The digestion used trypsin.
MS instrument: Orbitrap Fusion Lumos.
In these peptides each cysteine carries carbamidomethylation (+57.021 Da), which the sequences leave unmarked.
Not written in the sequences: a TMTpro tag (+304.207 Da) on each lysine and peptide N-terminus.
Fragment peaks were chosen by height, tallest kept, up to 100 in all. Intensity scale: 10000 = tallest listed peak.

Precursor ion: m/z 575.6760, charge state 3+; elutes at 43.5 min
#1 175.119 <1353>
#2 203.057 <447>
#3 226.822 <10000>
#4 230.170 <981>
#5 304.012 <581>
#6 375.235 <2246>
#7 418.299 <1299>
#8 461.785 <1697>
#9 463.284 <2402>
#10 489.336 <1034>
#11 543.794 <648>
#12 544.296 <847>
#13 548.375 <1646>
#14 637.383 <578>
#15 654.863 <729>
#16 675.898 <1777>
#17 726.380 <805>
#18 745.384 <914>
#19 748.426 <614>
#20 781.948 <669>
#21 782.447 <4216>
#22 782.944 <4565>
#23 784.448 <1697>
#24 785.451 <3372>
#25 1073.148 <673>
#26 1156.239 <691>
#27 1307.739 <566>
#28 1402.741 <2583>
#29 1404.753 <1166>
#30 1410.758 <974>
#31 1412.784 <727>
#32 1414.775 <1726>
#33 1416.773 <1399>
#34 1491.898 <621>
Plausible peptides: {"LAAQDKDVTR": "almost certain"}
Modifications: only the fixed ones; Molecular formula: C62[13C]14H131N17[15N]4O23; Calculated monoisotopic mass: 1724.0078 Da; Mass error: -0.9 ppm; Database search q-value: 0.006; Observed mass: 1724.006 Da; Residues whose order the peaks leave open: A3-D5, K6-D7, V8-T9
Peak assignments:
m/z 175.119: y1
m/z 375.235: y3
m/z 418.299: b1
m/z 461.785: y5^2
m/z 489.336: b2
m/z 675.898: b7^2
m/z 785.451: b5-H2O